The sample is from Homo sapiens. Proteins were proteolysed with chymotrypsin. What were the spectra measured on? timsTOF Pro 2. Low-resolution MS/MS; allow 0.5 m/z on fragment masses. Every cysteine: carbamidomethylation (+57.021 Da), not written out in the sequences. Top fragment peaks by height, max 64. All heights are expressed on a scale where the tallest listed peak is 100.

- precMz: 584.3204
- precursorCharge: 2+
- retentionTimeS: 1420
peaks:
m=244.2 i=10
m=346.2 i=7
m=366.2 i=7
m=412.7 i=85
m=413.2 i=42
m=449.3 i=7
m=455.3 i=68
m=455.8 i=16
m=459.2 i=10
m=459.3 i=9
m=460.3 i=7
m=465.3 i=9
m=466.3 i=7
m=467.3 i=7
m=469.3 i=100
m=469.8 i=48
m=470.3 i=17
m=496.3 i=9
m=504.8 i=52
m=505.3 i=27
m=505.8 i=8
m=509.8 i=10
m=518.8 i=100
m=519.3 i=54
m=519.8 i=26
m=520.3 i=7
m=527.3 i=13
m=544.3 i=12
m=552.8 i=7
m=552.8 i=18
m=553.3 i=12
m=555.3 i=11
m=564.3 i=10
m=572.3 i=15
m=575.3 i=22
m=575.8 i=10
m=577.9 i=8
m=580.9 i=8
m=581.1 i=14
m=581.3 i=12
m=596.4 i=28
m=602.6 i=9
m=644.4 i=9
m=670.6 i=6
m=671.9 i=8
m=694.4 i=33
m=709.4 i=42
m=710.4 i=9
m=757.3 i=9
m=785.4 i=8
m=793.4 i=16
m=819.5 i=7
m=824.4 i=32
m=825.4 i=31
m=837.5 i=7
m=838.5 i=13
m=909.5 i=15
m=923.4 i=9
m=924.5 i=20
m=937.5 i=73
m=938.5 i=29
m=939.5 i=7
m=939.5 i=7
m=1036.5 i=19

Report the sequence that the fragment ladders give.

The precursor ion (m/z 584.3204, charge 2+) has a neutral mass of 1166.626 Da.

y ladder, read from the C-terminal end, beginning with water plus a proton (19.018):
y 596.4: +577.4 = an unread stretch
y 709.4: +113.0 = L/I
y 837.5: +128.1 = K/Q
y 924.5: +87.0 = S
MH+ minus the last y ion: 243.1 = a gap that could be D + K/Q, or E + N, or G + W, or R + S

Reading the b ions from the N-terminus, with a proton (1.007) as the start:
b2 244.2: +243.2 = a gap that could be D + K/Q, or E + N, or G + W, or R + S
b 572.3: +328.1 = an unread stretch
b 824.4: +252.1 = a gap that could be D + H
b 937.5: +113.1 = L/I
b 1036.5: +99.0 = V
Gap from the last b ion to MH+ - H2O: 113.1 = L/I

Combined: (243.2 Da)S(K/Q)L(252.1 Da)LVL. These steps give only the mass of each gap. L = Leu or Ile.

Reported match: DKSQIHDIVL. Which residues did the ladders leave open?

243.2: DK, 243.122 by calculation
252.1: HD, 252.086 by calculation
Its calculated mass is 1166.630 Da, and the precursor gives 1166.626.

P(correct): 99%
Peak identities:
| m/z | ion |
|---|---|
| 596.4 | y5 |
| 709.4 | y6 |
| 837.5 | y7 |
| 924.5 | y8 |
| 244.2 | b2 |
| 572.3 | b5 |
| 824.4 | b7 |
| 412.7 | b7++ |
| 937.5 | b8 |
| 469.3 | b8++ |
| 1036.5 | b9 |
| 518.8 | b9++ |
| 819.5 | y7-H2O |
| 555.3 | b5-NH3 |
| 544.3 | a5 |
| 909.5 | a8 |
| 459.2 | b4 or y4 |
| 575.3 | prec-H2O++ |
| 710.4 | y6 M+1 |
| 938.5 | b8 M+1 |